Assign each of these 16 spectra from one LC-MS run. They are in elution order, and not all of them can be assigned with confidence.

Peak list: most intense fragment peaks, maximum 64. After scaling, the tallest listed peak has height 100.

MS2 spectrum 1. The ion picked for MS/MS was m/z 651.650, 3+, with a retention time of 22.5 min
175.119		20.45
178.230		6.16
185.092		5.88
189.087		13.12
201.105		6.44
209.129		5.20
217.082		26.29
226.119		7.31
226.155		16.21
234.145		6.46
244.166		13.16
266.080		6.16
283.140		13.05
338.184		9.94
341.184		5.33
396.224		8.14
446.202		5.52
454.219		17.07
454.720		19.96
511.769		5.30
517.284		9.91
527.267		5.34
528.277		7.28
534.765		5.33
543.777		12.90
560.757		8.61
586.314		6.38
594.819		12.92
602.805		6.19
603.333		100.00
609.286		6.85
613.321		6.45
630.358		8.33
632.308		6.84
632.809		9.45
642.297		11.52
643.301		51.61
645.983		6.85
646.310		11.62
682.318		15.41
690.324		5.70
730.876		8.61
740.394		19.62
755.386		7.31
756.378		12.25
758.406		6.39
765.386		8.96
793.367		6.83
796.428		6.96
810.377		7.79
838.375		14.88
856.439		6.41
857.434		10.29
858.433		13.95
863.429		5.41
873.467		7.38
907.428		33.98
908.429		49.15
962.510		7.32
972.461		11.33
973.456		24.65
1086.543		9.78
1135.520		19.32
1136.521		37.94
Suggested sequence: KPTS(+79.97)PVKPMPQNTEYR
ID confidence: 75%
Other possibilities: KPT(+79.97)SPVKPMPQNTEYR [25%]
These differ only in where the modification sits.
Neutral mass: 1951.928 Da
Assigned peaks, assuming the first:
mz,ion
907.428,y7
175.119,y1
1135.520,y9
454.219,y7(2+)
226.155,b2
682.318,y5
338.184,y2
632.809,y10(2+) M+1
396.224,b4-H3PO4
810.377,y6
632.308,y10(2+)
690.324,b6
209.129,b2-NH3

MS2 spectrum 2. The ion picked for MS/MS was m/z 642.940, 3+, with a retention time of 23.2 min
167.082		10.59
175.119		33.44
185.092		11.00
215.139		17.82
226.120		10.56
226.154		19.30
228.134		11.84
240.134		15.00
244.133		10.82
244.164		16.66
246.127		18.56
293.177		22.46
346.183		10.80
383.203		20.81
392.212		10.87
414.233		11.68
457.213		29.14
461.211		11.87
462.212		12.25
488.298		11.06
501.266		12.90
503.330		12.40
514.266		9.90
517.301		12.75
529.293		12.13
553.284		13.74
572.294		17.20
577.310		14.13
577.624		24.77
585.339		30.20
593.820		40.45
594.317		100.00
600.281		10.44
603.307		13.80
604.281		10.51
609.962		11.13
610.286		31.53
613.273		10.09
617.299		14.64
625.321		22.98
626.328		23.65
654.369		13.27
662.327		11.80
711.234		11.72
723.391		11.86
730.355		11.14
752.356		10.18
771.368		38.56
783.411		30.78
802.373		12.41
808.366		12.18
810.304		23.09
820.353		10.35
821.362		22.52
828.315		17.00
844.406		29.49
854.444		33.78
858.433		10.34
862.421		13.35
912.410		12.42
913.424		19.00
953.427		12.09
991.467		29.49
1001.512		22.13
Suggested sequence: KDSGS(+79.97)SSVFAES(+79.97)PGGKAR
ID confidence: 40%
Other possibilities: KDS(+79.97)GSSSVFAES(+79.97)PGGKAR [40%]; KDSGSS(+79.97)SVFAES(+79.97)PGGKAR [15%]
These differ only in where the modification sits.
Neutral mass: 1925.798 Da
Assigned peaks, assuming the first:
mz,ion
594.317,y12-H3PO4(2+)
854.444,y9-H3PO4
175.119,y1
610.286,p-H3PO4(3+)
783.411,y8-H3PO4
585.339,y6
457.213,b5-H3PO4
810.304,b8-H2O
293.177,y6(2+)
1001.512,y10-H3PO4
828.315,b8
654.369,y7-H3PO4
501.266,y10-H3PO4(2+)
711.234,b7-H2O
488.298,y5
392.212,y8-H3PO4(2+)
244.133,b2
226.120,b2-H2O
752.356,y7

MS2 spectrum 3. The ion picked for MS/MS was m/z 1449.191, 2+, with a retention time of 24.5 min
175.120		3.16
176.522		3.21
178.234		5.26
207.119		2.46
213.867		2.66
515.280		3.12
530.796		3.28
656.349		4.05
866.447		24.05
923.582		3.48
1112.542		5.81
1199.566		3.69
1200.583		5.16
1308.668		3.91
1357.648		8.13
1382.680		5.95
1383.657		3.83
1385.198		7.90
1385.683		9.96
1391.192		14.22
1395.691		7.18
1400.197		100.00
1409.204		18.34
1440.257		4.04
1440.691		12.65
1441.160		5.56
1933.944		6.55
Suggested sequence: SPSQQRLS(+79.97)PQGQQPVSPQSGSPQQQR
ID confidence: 30%
Other possibilities: S(+79.97)PSQQRLSPQGQQPVSPQSGSPQQQR [25%]
These differ only in where the modification sits.
Neutral mass: 2896.367 Da
Assigned peaks, assuming the first:
mz,ion
1400.197,p-H3PO4(2+)
866.447,b8-H3PO4
1440.691,p-NH3(2+)
1395.691,y13
1933.944,y18
1112.542,y10
656.349,y5
1199.566,y11
175.120,y1

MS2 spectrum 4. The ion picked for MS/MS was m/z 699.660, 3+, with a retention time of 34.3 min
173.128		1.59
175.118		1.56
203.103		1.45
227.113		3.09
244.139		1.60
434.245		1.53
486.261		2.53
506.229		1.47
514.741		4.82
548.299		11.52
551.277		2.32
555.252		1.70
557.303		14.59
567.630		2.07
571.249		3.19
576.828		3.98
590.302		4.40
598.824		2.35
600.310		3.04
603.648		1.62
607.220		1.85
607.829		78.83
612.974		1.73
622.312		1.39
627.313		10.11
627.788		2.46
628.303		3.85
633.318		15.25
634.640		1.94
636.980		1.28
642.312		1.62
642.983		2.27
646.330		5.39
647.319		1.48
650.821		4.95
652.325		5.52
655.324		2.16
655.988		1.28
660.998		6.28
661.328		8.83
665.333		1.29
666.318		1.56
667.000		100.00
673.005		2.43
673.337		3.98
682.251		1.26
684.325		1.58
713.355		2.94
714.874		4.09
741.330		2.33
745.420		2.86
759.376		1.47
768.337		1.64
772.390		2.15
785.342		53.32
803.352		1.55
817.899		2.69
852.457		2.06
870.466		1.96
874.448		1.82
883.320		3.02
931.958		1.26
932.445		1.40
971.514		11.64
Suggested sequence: T(+79.97)ESRDVDSRPEIQRLDT
ID confidence: 60%
Other possibilities: TES(+79.97)RDVDSRPEIQRLDT [40%]
These differ only in where the modification sits.
Neutral mass: 2095.958 Da
Assigned peaks, assuming the first:
mz,ion
667.000,p-H3PO4(3+)
607.829,y10(2+)
785.342,b7-H3PO4
971.514,y8
514.741,b9-H3PO4(2+)
714.874,y12(2+)
571.249,b5-H3PO4
883.320,b7
745.420,y6
486.261,y8(2+)
627.788,b11-H3PO4(2+)
598.824,y10-H2O(2+)
772.390,y13(2+)
244.139,int(SR)
684.325,b12-H3PO4(2+)

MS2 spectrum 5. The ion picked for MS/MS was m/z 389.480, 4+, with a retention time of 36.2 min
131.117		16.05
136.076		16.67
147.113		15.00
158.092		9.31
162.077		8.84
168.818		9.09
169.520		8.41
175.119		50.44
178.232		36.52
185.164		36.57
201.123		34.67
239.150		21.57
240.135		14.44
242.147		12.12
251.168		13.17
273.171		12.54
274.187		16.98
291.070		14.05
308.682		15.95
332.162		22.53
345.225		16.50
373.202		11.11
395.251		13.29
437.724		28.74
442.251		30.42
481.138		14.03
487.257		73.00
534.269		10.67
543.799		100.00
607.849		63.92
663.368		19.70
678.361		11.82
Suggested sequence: VLQKLVEEDRIGR
ID confidence: 99%
Other possibilities: none
Modified residues: none; Neutral mass: 1553.891 Da
Assigned peaks:
mz,ion
543.799,y9(2+)
487.257,y8(2+)
607.849,y10(2+)
175.119,y1
185.164,a2
437.724,y7(2+)
663.368,y11-NH3(2+)
345.225,y3
308.682,y5(2+)
251.168,y4(2+)
373.202,y6(2+)
158.092,y1-NH3

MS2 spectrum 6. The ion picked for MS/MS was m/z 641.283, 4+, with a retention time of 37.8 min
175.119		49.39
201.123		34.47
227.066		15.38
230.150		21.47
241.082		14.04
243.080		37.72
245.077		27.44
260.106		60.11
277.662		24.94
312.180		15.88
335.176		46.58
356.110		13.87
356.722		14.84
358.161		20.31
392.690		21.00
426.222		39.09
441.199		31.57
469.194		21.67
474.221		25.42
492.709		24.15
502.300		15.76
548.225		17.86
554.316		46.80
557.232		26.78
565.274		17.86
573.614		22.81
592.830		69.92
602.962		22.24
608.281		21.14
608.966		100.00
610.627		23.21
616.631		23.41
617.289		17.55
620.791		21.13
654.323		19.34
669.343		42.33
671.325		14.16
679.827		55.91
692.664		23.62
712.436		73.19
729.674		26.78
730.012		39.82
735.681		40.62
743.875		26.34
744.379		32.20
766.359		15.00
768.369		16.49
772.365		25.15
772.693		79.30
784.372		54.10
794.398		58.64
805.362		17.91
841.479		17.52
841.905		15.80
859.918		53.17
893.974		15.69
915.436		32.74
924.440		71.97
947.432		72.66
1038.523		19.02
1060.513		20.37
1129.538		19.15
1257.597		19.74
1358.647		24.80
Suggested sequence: MQEDIEMTKTQS(+79.97)IYDDKNHR
ID confidence: 95%
Other possibilities: none
Modified residues: phosphorylation on S12; Neutral mass: 2561.103 Da
Assigned peaks:
mz,ion
947.432,y7
924.440,y15-H3PO4(2+)
260.106,b2
794.398,y13-H3PO4(2+)
679.827,y11-H3PO4(2+)
784.372,y6
859.918,y14-H3PO4(2+)
175.119,y1
554.316,y4
335.176,y5(2+)
669.343,y5
426.222,y3
243.080,b2-NH3
744.379,y12-H3PO4(2+) M+1
245.077,int(ED)
743.875,y12-H3PO4(2+)
474.221,y7(2+)
277.662,y4(2+)
1358.647,y11-H3PO4
230.150,int(TK)
392.690,y6(2+)
1060.513,y8
358.161,int(EDI)
1257.597,y10-H3PO4
1129.538,y9-H3PO4
565.274,y9-H3PO4(2+)
312.180,y2
227.066,int(ED-H2O)
766.359,y6-H2O

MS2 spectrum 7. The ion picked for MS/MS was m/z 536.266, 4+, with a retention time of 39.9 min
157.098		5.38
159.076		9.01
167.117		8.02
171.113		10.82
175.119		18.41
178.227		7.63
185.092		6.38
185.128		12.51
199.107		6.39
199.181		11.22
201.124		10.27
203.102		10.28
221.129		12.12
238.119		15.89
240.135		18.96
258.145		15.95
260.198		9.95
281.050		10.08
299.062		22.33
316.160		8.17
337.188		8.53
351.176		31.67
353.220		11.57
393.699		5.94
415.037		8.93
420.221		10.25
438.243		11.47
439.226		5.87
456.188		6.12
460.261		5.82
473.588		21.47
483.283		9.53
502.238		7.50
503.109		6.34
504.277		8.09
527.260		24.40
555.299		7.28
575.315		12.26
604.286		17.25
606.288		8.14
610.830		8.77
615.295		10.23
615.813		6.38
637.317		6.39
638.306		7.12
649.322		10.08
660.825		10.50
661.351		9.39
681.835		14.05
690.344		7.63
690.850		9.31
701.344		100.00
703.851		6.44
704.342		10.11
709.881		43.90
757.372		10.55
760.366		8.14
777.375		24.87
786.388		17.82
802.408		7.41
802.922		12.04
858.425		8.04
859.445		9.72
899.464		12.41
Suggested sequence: TTS(+79.97)PASVPTAHLIHQTTGSR
ID confidence: 80%
Other possibilities: TTSPAS(+79.97)VPTAHLIHQTTGSR [10%]; TT(+79.97)SPASVPTAHLIHQTTGSR [5%]
These differ only in where the modification sits.
Neutral mass: 2141.035 Da
Assigned peaks, assuming the first:
mz,ion
709.881,y13(2+)
473.588,y13(3+)
240.135,int(ASV-H2O)
175.119,y1
786.388,y7
258.145,int(ASV)
899.464,y8
575.315,y10(2+)
802.922,y15(2+)
203.102,b2
420.221,y4
649.322,y6
661.351,y12(2+)
610.830,y11(2+)
316.160,y6-H2O(2+)
185.092,b2-H2O
393.699,y7(2+)

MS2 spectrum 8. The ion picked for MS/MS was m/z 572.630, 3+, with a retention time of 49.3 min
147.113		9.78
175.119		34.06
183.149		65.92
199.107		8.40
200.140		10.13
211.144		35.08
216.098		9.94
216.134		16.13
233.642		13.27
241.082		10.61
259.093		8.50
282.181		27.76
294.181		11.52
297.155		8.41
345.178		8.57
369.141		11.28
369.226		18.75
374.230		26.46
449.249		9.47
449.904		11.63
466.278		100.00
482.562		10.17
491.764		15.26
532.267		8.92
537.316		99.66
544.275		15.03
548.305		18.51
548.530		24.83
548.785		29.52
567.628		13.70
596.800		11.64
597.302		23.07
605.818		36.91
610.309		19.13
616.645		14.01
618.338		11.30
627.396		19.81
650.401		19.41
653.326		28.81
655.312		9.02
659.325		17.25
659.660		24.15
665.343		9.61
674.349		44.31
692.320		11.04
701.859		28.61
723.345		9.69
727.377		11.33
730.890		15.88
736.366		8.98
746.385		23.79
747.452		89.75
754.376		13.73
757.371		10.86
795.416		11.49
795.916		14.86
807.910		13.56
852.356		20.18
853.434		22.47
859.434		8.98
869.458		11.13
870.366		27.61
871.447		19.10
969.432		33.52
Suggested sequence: KTSS(+79.97)LDSAVPIAPPPR
ID confidence: 35%
Other possibilities: KT(+79.97)SSLDSAVPIAPPPR [20%]; KTS(+79.97)SLDSAVPIAPPPR [20%]; KTSSLDS(+79.97)AVPIAPPPR [10%]
These differ only in where the modification sits.
Neutral mass: 1714.868 Da
Assigned peaks, assuming the first:
mz,ion
466.278,y4
537.316,y5
747.452,y7
175.119,y1
969.432,b9
282.181,int(PIA)
870.366,b8
374.230,y7(2+)
852.356,b8-H2O
650.401,y6
871.447,b9-H3PO4
369.226,y3
233.642,y4(2+)
449.249,y4-NH3

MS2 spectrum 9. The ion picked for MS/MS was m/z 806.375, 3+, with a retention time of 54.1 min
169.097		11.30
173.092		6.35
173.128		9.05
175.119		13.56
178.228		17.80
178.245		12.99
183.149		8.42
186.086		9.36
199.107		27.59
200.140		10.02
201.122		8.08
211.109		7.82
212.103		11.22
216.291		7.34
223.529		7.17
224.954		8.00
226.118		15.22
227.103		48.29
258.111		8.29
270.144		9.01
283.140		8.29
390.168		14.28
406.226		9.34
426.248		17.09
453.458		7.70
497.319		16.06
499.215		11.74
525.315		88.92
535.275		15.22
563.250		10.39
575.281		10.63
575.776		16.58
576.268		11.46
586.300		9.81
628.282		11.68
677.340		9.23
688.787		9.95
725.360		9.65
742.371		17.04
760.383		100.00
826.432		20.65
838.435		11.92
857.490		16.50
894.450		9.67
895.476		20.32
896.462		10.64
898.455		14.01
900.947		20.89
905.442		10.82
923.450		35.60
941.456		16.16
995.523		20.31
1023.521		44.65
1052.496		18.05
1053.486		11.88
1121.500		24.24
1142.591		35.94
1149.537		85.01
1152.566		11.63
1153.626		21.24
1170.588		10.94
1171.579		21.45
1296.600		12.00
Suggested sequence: RTVS(+79.97)VPSEGQFPEYPQEGTTK
ID confidence: 80%
Other possibilities: RT(+79.97)VSVPSEGQFPEYPQEGTTK [20%]
These differ only in where the modification sits.
Neutral mass: 2416.103 Da
Assigned peaks, assuming the first:
mz,ion
760.383,y7
525.315,b5-H3PO4
1149.537,y10
227.103,int(PE)
1023.521,b10-H3PO4
923.450,y8
199.107,int(PE-CO)
1121.500,b10
895.476,b9-H3PO4
1052.496,y9
426.248,b4-H3PO4
742.371,y7-H2O
226.118,int(PQ)
535.275,y5
390.168,int(PEY)
1296.600,y11
838.435,b8-H3PO4
499.215,int(PSEGQ)
1170.588,b11-H3PO4
905.442,y8-H2O
575.281,y10(2+)
186.086,int(GQ)
406.226,y4
173.128,int(TV-CO)
258.111,int(QE)
201.122,int(TV)

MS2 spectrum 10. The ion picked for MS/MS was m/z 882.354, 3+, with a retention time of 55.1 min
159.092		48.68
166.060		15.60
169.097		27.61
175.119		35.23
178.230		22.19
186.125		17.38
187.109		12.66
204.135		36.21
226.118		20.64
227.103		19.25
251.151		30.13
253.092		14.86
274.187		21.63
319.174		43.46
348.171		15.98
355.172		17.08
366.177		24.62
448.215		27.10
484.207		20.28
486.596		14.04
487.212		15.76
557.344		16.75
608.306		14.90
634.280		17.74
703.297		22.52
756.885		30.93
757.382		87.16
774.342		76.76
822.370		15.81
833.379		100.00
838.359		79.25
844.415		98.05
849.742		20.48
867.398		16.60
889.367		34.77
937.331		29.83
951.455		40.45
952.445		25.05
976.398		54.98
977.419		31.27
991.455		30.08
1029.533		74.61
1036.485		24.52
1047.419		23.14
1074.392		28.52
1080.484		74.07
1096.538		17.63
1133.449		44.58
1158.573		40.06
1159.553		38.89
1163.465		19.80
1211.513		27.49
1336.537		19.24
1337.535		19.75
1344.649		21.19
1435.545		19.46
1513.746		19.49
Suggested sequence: IHDLEDDLEMSSDASDAS(+79.97)GEEGSR
ID confidence: 90%
Other possibilities: none
Modified residues: phosphorylation on S18; Neutral mass: 2644.040 Da
Assigned peaks:
mz,ion
838.359,b7
774.342,y8-H3PO4
1080.484,b9
976.398,y10-H3PO4
319.174,y3
175.119,y1
889.367,y9-H3PO4
251.151,b2
448.215,y4
366.177,b3
703.297,y7-H3PO4
1337.535,y14-H3PO4 M+1
1336.537,y14-H3PO4
634.280,y6
348.171,b3-H2O
608.306,b5

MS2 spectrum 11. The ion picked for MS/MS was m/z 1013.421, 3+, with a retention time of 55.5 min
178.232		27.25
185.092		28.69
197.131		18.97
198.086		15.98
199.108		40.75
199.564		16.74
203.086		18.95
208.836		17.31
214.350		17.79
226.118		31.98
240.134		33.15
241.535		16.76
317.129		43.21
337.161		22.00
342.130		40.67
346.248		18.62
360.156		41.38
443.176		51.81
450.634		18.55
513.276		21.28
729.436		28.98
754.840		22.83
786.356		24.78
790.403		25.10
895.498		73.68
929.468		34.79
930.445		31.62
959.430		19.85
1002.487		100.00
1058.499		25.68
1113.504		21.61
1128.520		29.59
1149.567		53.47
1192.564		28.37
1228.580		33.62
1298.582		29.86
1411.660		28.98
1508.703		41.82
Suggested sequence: MGQAGSTIS(+79.97)NS(+79.97)HAQPFDFPDDSQNAKK
ID confidence: 20%
Other possibilities: MGQAGS(+79.97)TIS(+79.97)NSHAQPFDFPDDSQNAKK [20%]; MGQAGS(+79.97)TISNS(+79.97)HAQPFDFPDDSQNAKK [15%]; MGQAGS(+79.97)T(+79.97)ISNSHAQPFDFPDDSQNAKK [10%]
These differ only in where the modification sits.
Neutral mass: 3037.241 Da
Assigned peaks, assuming the first:
mz,ion
1002.487,y9
1149.567,y10
317.129,b3
1508.703,y13
360.156,int(PFD)
1411.660,y12
790.403,y7
754.840,y13(2+)
337.161,int(HAQ)
346.248,y3

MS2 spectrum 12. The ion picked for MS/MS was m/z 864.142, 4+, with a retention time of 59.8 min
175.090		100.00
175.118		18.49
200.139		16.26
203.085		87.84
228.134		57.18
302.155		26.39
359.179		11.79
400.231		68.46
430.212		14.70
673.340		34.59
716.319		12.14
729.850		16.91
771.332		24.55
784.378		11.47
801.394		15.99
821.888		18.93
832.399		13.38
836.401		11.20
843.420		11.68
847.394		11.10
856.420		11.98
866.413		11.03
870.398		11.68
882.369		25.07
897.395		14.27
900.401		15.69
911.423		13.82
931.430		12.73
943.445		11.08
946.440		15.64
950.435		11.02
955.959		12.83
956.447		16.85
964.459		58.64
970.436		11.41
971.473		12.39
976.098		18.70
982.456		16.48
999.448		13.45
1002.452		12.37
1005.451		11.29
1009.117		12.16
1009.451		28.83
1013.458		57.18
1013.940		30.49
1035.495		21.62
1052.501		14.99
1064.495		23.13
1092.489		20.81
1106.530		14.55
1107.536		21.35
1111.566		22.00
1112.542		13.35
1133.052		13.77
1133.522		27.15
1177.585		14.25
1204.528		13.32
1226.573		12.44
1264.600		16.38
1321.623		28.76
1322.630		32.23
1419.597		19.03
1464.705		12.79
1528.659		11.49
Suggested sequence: AMVQVSDQTMHSIPTSPSHGSAAAYQGFS(+79.97)PQR
ID confidence: 99%
Other possibilities: none
Modified residues: phosphorylation on S29; Neutral mass: 3452.539 Da
Assigned peaks:
mz,ion
175.090,a2
203.085,b2
400.231,y3
964.459,y8-H3PO4
228.134,int(VQ)
1013.458,y19(2+)
673.340,y6-H3PO4
1322.630,y13-H3PO4 M+1
1009.451,b19-NH3(2+)
1321.623,y13-H3PO4
302.155,b3
771.332,y6
1064.495,y21-H3PO4(2+)
1035.495,y9-H3PO4
1419.597,y13
821.888,y16-H3PO4(2+)
175.118,y1
729.850,y14-H3PO4(2+)
1264.600,y12-H3PO4
200.139,int(VQ-CO)
801.394,y7-H3PO4
430.212,b4
1106.530,y10-H3PO4
1177.585,y11-H3PO4
1133.052,y22-H3PO4(2+)
1204.528,y10

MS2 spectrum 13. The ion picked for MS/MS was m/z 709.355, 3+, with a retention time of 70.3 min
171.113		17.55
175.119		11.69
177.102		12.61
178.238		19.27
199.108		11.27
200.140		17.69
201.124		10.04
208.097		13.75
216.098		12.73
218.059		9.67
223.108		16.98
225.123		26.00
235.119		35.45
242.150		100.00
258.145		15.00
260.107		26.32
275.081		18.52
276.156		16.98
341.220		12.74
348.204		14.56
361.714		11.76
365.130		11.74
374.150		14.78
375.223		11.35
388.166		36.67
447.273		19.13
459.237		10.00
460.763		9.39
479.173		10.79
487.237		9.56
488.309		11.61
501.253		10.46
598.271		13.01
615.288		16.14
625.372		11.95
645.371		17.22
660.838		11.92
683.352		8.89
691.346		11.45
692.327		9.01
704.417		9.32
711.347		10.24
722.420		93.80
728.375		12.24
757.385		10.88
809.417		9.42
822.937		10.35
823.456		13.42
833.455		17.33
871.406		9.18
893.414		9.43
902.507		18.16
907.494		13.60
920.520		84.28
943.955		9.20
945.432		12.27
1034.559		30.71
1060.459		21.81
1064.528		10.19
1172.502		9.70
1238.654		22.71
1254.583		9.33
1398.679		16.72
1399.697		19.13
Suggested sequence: LQVC(+57.02)NLC(+57.02)GFNPTPHLVEK
ID confidence: 99%
Other possibilities: none
Modified residues: carbamidomethylation on C4 and carbamidomethylation on C7; Neutral mass: 2125.043 Da
Assigned peaks:
mz,ion
242.150,b2
722.420,y6
920.520,y8
388.166,int(QVC(+57.02))
235.119,int(PH)
1034.559,y9
260.107,int(VC(+57.02))
225.123,b2-NH3
1238.654,y11
447.273,int(PHLV)
275.081,int(C(+57.02)N)
902.507,y8-H2O
171.113,int(PT-CO)
645.371,int(PTPHLV)
276.156,y2
1398.679,y12
615.288,b5
258.145,y2-H2O
374.150,int(VC(+57.02)N)
348.204,int(PHL)
823.456,y7
598.271,b5-NH3
341.220,b3
945.432,b8
728.375,b6
625.372,y5
361.714,y6(2+)
365.130,int(C(+57.02)GF)
488.309,y4
375.223,y3
199.108,int(PT)
479.173,int(C(+57.02)GFN)
501.253,b4
711.347,b6-NH3
218.059,int(C(+57.02)G)
893.414,y15(2+)
460.763,y8(2+)
704.417,y6-H2O

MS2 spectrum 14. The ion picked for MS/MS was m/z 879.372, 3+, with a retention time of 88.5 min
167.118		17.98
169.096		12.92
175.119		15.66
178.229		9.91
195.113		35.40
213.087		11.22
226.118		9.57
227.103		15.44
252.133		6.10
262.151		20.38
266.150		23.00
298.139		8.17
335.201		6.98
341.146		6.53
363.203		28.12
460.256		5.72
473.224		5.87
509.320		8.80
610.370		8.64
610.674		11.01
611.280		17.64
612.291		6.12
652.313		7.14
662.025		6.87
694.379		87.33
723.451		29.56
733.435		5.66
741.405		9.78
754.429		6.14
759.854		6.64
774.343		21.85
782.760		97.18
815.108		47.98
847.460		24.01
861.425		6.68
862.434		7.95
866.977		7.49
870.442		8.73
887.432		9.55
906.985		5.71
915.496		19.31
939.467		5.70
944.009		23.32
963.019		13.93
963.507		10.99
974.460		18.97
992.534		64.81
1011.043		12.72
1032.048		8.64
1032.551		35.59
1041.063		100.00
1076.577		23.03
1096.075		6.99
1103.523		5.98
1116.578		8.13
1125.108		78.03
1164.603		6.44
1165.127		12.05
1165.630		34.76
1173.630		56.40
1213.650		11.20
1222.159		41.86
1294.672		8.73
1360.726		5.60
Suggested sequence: RAPLATMES(+79.97)LS(+79.97)DTESLYSFDSR
ID confidence: 45%
Other possibilities: RAPLATMES(+79.97)LSDT(+79.97)ESLYSFDSR [30%]; RAPLATMESLS(+79.97)DT(+79.97)ESLYSFDSR [10%]
These differ only in where the modification sits.
Neutral mass: 2635.094 Da
Assigned peaks, assuming the first:
mz,ion
774.343,y6
262.151,y2
974.460,y8
611.280,y5
175.119,y1
741.405,b7
887.432,y7
509.320,b5
870.442,b8
610.370,b6
939.467,b9-H3PO4

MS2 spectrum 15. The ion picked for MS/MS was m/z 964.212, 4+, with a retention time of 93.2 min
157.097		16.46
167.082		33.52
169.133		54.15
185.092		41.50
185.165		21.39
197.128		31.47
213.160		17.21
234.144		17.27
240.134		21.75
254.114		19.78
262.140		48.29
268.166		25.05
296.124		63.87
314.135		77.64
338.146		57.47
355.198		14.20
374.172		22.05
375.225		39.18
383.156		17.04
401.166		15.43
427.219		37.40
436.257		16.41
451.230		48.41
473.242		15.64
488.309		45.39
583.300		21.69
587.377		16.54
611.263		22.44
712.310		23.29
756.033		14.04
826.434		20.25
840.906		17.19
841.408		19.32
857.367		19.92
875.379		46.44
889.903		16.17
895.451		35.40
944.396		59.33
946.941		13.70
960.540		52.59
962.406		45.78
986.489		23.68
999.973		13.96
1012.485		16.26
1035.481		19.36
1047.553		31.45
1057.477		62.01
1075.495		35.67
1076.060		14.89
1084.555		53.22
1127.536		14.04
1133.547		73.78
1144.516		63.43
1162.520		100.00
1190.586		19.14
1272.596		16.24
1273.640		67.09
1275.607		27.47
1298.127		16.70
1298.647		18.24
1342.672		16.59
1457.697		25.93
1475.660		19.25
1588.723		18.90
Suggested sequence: AEHIC(+57.02)TYSLSPSELPVASVEKDSPES(+79.97)PFEVIIDK
ID confidence: 80%
Other possibilities: AEHIC(+57.02)TYSLSPSELPVASVEKDS(+79.97)PESPFEVIIDK [15%]
These differ only in where the modification sits.
Neutral mass: 3852.819 Da
Assigned peaks, assuming the first:
mz,ion
1162.520,b10
314.135,int(PSE)
1133.547,y20(2+)
296.124,int(PSE-H2O)
1144.516,b10-H2O
1057.477,b9-H2O
944.396,b8-H2O
338.146,b3
169.133,int(PV-CO)
1084.555,y20-H3PO4(2+)
960.540,y8
451.230,b4
262.140,y2
875.379,b7
962.406,b8
488.309,y4
185.092,int(SP)
375.225,y3
427.219,int(PSEL)
1075.495,b9
167.082,int(SP-H2O)
197.128,int(PV)
268.166,int(PVA)
986.489,y18-H3PO4(2+)
712.310,b6
611.263,b5
374.172,int(PFE)
185.165,int(VI-CO)
857.367,b7-H2O
1035.481,y18(2+)
1475.660,b13
1588.723,b14
213.160,int(VI)
1298.127,y23(2+)
587.377,y5
157.097,int(SP-CO)
1012.485,b19-H2O(2+)
473.242,int(PFEV)
401.166,int(SPSE)
355.198,int(PVAS)
756.033,y20(3+)
1127.536,y9
999.973,y17(2+)

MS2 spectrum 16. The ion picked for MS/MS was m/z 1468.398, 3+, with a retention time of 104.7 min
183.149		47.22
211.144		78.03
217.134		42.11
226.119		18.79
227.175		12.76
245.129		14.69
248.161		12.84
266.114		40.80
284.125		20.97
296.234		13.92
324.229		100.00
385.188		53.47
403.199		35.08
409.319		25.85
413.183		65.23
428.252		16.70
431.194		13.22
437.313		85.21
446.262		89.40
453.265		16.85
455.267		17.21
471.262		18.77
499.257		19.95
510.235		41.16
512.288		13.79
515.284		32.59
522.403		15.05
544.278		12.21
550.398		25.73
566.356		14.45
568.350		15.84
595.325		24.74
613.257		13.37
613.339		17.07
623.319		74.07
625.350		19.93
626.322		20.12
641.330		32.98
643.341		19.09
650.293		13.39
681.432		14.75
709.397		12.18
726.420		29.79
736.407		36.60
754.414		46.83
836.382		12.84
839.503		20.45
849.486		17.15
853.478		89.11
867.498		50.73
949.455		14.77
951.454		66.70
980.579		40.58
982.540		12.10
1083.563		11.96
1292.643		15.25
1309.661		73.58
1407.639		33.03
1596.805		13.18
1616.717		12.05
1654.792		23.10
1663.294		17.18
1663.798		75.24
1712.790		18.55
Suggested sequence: EGPFPLILLPQFGGYWIEGTNHEISSLPETEPLQS(+79.97)PTTK
ID confidence: 90%
Other possibilities: none
Modified residues: phosphorylation on S35; Neutral mass: 4402.172 Da
Assigned peaks:
mz,ion
324.229,int(PLI)
446.262,y4
853.478,y8-H3PO4
437.313,int(PLIL)
211.144,int(PL)
623.319,b6-H2O
1309.661,y12-H3PO4
951.454,y8
413.183,b4-H2O
867.498,b8
183.149,int(PL-CO)
754.414,b7
217.134,int(PF-CO)
510.235,b5-H2O
266.114,b3-H2O
980.579,b9
736.407,b7-H2O
403.199,a4
1407.639,y12
641.330,b6
515.284,y5-H3PO4
726.420,a7
550.398,int(PLILL)
284.125,b3
839.503,a8
643.341,y6-H3PO4
226.119,int(PQ)
455.267,int(PFPL)
1663.294,y30-H3PO4(2+)
849.486,b8-H2O
613.339,a6
428.252,y4-H2O
568.350,int(PFPLI)
681.432,int(PFPLIL)
245.129,int(PF)
650.293,int(PQFGGY)
613.257,y5
431.194,b4
1596.805,y15-H3PO4
248.161,y2
836.382,y7-H2O
227.175,int(LI)
1083.563,y10-H3PO4

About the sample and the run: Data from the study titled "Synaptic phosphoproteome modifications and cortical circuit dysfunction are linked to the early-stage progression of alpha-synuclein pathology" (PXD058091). Sample from Mus musculus. Recorded for this sample: strain: C57; material: sensorimotor cortex homogenate; treatment: monomeric alpha-synuclein (control); time: 3 months post-injection; extract: phosphopeptide enrichment (PolyMAC). The peptides result from digestion with trypsin. For these measurements the instrument was Orbitrap Fusion Lumos and fragmentation was done by HCD.